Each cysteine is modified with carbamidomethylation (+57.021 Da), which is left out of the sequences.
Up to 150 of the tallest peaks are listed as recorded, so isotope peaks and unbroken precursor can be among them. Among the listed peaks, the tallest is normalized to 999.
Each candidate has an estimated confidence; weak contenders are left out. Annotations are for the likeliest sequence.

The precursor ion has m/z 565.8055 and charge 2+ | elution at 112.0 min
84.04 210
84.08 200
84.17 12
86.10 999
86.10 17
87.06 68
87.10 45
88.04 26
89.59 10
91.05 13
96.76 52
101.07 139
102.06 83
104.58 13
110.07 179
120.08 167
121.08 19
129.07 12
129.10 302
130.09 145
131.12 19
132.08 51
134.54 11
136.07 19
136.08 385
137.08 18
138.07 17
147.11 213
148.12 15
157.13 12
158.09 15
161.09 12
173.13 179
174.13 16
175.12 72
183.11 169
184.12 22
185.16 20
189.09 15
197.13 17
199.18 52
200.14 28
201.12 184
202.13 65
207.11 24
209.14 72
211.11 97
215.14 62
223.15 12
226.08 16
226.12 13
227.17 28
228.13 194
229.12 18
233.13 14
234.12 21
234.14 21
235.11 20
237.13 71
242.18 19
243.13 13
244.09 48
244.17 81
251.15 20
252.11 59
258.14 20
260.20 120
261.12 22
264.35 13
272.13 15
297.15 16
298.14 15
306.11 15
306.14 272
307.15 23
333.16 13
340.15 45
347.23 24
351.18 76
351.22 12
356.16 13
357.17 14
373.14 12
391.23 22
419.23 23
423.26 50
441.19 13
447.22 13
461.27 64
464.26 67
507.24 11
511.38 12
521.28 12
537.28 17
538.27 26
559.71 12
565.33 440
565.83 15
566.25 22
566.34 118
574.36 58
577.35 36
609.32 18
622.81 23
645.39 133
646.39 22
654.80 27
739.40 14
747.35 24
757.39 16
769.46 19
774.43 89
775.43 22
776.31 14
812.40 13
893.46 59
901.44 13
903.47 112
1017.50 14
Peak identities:
147.11: y1
260.20: y2
347.23: y3
461.27: y4
574.36: y5
645.39: y6
774.43: y7
903.47: y8
1017.50: y9
228.13: b2
357.17: b3
129.10: y1-18
130.09: y1-17
242.18: y2-18
757.39: y7-17
211.11: b2-17
340.15: b3-17
200.14: a2
373.14: int. NEE
84.04: immonium E-18
84.08: immonium K-17
86.10: immonium L/I
87.06: immonium N
102.06: immonium E
87.10: immonium L/I M+1
148.12: y1 M+1
646.39: y6 M+1
775.43: y7 M+1
Possible sequences:
* LNEEAINSLK 99%
Elemental formula: C48H83N13O18; Calculated monoisotopic mass: 1129.5979 Da; Intensity explained: 44%; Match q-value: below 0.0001; Protein match: Uncharacterized protein (TRIADDRAFT_55968, B3RTL5); Neutral mass: 1129.596 Da; Order taken from the database: none

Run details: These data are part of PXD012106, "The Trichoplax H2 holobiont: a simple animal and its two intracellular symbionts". The specimen is from Trichoplax sp. H2. Sample details: material: whole animals. The protein sample was treated with trypsin for digestion. The measurements used Q Exactive as the mass spectrometer and HCD for fragmentation.